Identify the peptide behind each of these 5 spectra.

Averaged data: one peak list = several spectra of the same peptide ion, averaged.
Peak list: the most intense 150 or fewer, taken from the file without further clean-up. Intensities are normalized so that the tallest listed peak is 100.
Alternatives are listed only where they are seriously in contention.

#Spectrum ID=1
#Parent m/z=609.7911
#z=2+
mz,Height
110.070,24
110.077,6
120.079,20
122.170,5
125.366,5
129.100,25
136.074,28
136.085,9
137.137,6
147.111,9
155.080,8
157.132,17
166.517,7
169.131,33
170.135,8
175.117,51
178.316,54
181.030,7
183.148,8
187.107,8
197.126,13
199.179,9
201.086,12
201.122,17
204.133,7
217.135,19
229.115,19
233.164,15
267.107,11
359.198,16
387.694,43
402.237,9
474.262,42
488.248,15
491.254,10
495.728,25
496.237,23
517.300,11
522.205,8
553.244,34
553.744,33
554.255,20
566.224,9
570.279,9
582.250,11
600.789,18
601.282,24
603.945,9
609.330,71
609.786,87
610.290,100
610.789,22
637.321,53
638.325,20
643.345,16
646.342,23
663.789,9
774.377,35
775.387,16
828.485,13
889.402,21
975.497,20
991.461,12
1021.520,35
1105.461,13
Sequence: LDTDHYGLER
Reliability: 0.99
Labelled peaks: 175.117: y1; 474.262: y4; 637.321: y5; 774.377: y6; 387.694: y6 2+; 889.402: y7; 495.728: y8 2+; 553.244: y9 2+; 229.115: b2; 582.250: b5; 201.122: a2; 554.255: a5; 609.786: prec 2+; 110.070: imm. H; 136.074: imm. Y; 496.237: y8 2+ M+1; 553.744: y9 2+ M+1; 610.290: prec 2+ M+1; 610.789: prec 2+ M+2; 638.325: y5 M+1; 775.387: y6 M+1

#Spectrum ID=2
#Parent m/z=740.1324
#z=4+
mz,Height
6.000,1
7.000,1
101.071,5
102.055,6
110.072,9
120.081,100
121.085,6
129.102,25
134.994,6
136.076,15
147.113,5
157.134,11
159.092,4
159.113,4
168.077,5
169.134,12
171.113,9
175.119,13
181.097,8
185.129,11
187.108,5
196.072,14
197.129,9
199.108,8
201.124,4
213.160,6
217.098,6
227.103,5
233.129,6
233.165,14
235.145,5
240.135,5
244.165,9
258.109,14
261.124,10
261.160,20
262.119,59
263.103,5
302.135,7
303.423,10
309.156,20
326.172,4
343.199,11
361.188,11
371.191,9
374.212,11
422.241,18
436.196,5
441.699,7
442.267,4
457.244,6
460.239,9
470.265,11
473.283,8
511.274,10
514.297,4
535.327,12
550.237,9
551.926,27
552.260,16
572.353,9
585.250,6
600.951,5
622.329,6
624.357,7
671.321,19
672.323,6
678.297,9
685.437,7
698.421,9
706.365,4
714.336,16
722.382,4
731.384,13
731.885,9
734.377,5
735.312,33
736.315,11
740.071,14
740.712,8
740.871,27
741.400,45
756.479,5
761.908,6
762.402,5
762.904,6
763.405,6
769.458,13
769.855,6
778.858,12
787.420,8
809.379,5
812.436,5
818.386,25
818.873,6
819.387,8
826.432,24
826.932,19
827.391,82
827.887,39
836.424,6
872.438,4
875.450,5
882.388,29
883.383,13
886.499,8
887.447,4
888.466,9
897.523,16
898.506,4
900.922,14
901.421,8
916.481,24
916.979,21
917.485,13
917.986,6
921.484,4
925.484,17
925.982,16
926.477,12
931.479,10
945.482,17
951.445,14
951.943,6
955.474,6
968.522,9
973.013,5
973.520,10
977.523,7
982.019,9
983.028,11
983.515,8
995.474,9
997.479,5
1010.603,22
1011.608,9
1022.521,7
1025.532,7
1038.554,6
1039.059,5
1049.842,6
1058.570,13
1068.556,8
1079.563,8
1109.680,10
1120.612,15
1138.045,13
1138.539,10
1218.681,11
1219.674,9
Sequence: KLLEGELKDGYYLEPTILFGQNNM(+15.99)R
Reliability: 0.90
Labelled peaks: 175.119: y1; 436.196: y3; 550.237: y4; 678.297: y5; 735.312: y6; 882.388: y7; 441.699: y7 2+; 995.474: y8; 761.908: b13 2+; 826.432: b14 2+; 925.484: b16 2+; 982.019: b17 2+; 1038.554: b18 2+; 671.321: y6-CH4SO; 818.386: y7-CH4SO; 931.479: y8-CH4SO; 169.134: b3-H2O 2+; 916.481: b16-H2O 2+; 973.013: b17-H2O 2+; 973.520: b17-NH3 2+; 101.071: imm. Q; 102.055: imm. E; 120.081: imm. F; 136.076: imm. Y; 121.085: imm. F M+1; 672.323: y6-CH4SO M+1; 736.315: y6 M+1; 762.402: b13 2+ M+1; 762.904: b13 2+ M+2; 763.405: b13 2+ M+3; 819.387: y7-CH4SO M+1; 826.932: b14 2+ M+1; 883.383: y7 M+1; 916.979: b16-H2O 2+ M+1; 917.485: b16-H2O 2+ M+2; 917.986: b16-H2O 2+ M+3; 925.982: b16 2+ M+1; 926.477: b16 2+ M+2; 1039.059: b18 2+ M+1

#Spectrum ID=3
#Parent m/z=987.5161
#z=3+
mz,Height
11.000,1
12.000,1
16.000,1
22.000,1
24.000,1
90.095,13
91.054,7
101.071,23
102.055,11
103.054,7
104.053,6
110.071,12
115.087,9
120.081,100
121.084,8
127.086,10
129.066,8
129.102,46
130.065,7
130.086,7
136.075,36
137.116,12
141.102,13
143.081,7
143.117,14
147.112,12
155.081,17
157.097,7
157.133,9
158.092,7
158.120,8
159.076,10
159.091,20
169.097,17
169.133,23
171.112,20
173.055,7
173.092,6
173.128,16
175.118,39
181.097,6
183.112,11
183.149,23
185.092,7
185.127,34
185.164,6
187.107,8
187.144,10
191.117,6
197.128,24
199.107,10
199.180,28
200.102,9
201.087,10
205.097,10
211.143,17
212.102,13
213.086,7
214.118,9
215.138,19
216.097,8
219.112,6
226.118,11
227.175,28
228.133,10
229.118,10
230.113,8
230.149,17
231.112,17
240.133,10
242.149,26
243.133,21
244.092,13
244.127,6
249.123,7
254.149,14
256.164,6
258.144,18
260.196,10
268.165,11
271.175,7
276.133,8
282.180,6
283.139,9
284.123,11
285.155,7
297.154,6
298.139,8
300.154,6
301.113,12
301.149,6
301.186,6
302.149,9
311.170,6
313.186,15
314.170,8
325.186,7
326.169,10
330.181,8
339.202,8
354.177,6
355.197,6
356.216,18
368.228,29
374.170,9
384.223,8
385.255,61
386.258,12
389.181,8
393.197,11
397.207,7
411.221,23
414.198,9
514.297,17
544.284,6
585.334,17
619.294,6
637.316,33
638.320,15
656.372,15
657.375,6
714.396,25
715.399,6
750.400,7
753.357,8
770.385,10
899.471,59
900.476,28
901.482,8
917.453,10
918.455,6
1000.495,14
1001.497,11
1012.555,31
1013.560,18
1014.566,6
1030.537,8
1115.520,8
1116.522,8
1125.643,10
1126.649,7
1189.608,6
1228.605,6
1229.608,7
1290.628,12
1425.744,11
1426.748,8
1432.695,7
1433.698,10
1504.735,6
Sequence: KLNMGPEFLSAFTVGDQLLWGAAEPLR
Reliability: 0.99
Labelled peaks: 175.118: y1; 385.255: y3; 514.297: y4; 585.334: y5; 656.372: y6; 899.471: y8; 1012.555: y9; 1125.643: y10; 1425.744: y13; 770.385: b7; 917.453: b8; 1030.537: b9; 158.092: y1-NH3; 271.175: y2-NH3; 368.228: y3-NH3; 339.202: b3-NH3; 753.357: b7-NH3; 200.102: internal GAA; 240.133: internal TVG-H2O; 258.144: internal TVG; 284.123: internal GPE; 298.139: internal AEP; 301.113: internal GDQ; 374.170: internal PEF; 411.221: internal AEPL; 414.198: internal GDQL; 101.071: imm. Q; 102.055: imm. E; 104.053: imm. M; 120.081: imm. F; 159.091: imm. W; 121.084: imm. F M+1; 386.258: y3 M+1; 657.375: y6 M+1; 900.476: y8 M+1; 901.482: y8 M+2; 918.455: b8 M+1; 1013.560: y9 M+1; 1014.566: y9 M+2; 1126.649: y10 M+1; 1426.748: y13 M+1

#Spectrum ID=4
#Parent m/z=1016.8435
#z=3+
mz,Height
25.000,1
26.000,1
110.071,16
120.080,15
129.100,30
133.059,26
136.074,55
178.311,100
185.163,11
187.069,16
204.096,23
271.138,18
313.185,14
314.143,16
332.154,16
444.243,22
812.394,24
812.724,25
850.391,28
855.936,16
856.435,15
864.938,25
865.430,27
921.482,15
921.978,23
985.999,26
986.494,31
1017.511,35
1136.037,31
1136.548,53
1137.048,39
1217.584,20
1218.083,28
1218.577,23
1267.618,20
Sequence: KVTDGVVTDEIHYLSAIEEGNYVIAQAN
Reliability: 0.90
Labelled peaks: 133.059: y1; 204.096: y2; 332.154: y3; 444.243: b4; 864.938: b16 2+; 921.482: b17 2+; 985.999: b18 2+; 1217.584: b22 2+; 187.069: y2-NH3; 314.143: y3-H2O; 855.936: b16-H2O 2+; 271.138: internal AQA; 313.185: internal IAQ; 110.071: imm. H; 136.074: imm. Y; 856.435: b16-H2O 2+ M+1; 865.430: b16 2+ M+1; 921.978: b17 2+ M+1; 986.494: b18 2+ M+1; 1218.083: b22 2+ M+1; 1218.577: b22 2+ M+2

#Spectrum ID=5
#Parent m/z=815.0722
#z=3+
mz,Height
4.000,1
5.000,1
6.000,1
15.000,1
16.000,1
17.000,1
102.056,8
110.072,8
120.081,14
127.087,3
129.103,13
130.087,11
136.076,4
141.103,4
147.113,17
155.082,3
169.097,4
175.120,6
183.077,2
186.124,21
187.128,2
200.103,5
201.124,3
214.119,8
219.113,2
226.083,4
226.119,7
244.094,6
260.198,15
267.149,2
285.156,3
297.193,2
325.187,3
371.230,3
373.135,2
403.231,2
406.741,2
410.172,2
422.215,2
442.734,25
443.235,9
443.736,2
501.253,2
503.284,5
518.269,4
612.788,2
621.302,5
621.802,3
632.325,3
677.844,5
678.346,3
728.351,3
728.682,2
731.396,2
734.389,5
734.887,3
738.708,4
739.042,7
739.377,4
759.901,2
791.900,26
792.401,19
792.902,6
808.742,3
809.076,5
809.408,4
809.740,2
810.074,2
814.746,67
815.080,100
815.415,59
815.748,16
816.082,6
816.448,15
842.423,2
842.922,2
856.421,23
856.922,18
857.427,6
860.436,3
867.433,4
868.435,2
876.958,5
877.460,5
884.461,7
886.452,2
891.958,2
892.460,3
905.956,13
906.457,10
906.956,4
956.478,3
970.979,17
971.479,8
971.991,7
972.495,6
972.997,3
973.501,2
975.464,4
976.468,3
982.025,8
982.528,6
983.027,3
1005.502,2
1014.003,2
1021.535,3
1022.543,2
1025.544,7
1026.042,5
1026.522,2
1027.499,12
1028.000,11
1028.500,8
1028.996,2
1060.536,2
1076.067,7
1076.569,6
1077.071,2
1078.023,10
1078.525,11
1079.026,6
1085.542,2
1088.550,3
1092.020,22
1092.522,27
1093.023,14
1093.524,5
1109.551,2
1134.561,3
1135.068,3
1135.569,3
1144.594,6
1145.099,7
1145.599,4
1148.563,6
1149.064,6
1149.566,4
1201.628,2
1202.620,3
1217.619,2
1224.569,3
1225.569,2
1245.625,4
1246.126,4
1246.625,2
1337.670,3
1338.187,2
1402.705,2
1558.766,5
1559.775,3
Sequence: LDRDIRDPMELLDEVEN(+0.98)ELK
Reliability: 0.90
Labelled peaks: 147.113: y1; 260.198: y2; 1202.620: y10; 739.042: y18 3+; 884.461: b7; 442.734: b7 2+; 621.302: b10 2+; 677.844: b11 2+; 734.389: b12 2+; 791.900: b13 2+; 856.421: b14 2+; 905.956: b15 2+; 129.103: y1-H2O; 130.087: y1-NH3; 371.230: y3-H2O; 867.433: b7-NH3; 1224.569: b10-NH3; 612.788: b10-NH3 2+; 201.124: a2; 809.076: prec-H2O 3+; 815.080: prec 3+; 102.056: imm. E; 443.235: b7 2+ M+1; 443.736: b7 2+ M+2; 621.802: b10 2+ M+1; 678.346: b11 2+ M+1; 734.887: b12 2+ M+1; 739.377: y18 3+ M+1; 792.401: b13 2+ M+1; 792.902: b13 2+ M+2; 809.408: prec-H2O 3+ M+1; 809.740: prec-H2O 3+ M+2; 810.074: prec-H2O 3+ M+3; 815.415: prec 3+ M+1; 815.748: prec 3+ M+2; 816.082: prec 3+ M+3; 856.922: b14 2+ M+1; 857.427: b14 2+ M+2; 868.435: b7-NH3 M+1; 906.457: b15 2+ M+1; 906.956: b15 2+ M+2; 1225.569: b10-NH3 M+1

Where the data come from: Material from Escherichia coli was analysed. Which fragmentation method? HCD.